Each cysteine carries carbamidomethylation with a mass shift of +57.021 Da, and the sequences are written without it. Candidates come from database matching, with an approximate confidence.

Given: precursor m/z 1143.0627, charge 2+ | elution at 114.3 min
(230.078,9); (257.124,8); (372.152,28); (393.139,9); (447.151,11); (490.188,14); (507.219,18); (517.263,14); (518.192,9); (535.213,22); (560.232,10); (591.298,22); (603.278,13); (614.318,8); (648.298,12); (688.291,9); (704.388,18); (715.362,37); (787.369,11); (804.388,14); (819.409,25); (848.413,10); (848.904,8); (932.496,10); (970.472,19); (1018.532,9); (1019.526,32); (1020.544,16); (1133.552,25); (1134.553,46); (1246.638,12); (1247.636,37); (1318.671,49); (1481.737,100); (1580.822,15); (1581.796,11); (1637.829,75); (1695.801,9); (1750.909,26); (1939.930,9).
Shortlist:
1. AANDYLGVYALDSLDLTDDLK, probability 99%
Mods: none | Molecular formula: C101H157N23O37 | Mass error: -0.1 ppm | Share of listed intensity explained: 73% | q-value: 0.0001 | Observed mass: 2284.111 Da | Residues whose order the peaks leave open: A1-N3, G7-V8, T17-K21
Fragment matches: [(230.078, "internal ND"), (257.124, "b3"), (372.152, "b4"), (393.139, "internal NDY"), (507.219, "a5"), (518.192, "b5-NH3"), (535.213, "b5"), (591.298, "y5"), (648.298, "b6"), (688.291, "b7-NH3"), (704.388, "y6"), (787.369, "b8-NH3"), (804.388, "b8"), (819.409, "y7"), (932.496, "y8"), (1019.526, "y9"), (1133.552, "b11-H2O"), (1134.553, "y10"), (1247.636, "y11"), (1318.671, "y12"), (1481.737, "y13"), (1637.829, "y15"), (1750.909, "y16")]

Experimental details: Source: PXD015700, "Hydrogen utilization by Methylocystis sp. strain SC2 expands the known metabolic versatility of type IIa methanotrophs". In terms of species, the sample is from Methylocystis hydrogenophila. Experimental condition: strain: SC2; material: cells. The digest was prepared with trypsin. Instrument for these spectra: Q Exactive.